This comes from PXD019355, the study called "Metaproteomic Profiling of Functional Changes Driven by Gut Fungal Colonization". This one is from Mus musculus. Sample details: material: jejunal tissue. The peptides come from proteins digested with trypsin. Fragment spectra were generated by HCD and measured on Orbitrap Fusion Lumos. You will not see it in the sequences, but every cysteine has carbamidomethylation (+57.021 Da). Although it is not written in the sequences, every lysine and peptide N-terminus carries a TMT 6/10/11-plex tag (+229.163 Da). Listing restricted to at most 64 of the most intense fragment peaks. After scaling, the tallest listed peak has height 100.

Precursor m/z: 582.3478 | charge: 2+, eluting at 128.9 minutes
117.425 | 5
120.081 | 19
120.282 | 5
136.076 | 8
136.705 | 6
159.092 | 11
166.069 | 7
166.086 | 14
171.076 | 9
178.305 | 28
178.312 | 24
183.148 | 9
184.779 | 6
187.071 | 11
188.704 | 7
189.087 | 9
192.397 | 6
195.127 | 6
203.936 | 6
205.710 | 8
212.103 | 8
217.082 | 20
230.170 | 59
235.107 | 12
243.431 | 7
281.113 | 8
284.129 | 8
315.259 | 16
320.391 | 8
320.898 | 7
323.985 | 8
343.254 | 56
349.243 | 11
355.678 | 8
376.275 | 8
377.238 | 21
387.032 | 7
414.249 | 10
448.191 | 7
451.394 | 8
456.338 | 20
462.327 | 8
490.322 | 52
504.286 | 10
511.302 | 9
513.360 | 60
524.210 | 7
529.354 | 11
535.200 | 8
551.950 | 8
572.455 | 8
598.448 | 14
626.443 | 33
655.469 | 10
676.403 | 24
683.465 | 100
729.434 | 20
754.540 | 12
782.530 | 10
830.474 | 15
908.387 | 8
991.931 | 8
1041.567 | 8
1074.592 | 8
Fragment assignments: 120.08 is imm F, 166.09 is y1+, 230.17 is whole tag, 281.11 is y2+, 315.26 is a1+, 343.25 is b1+, 456.34 is b2+, 513.36 is b3+, 598.45 is a4+, 626.44 is b4+, 655.47 is a5+, 683.47 is b5+, 754.54 is a6+, 782.53 is b6+
Leading candidate: LLGLGVTDF (confident)
Modified residues: only the fixed ones; Formula: C52[13C]4H91N10[15N]O15; Intensity explained: 44%; Backbone bonds with an ion: 8 of 8; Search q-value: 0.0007; Source protein: Myosin-14 (Myh14, Q6URW6); Location: 407-415; Organism: Mus musculus; Cleavage: one end was not made by the enzyme; Order not shown by the fragments: none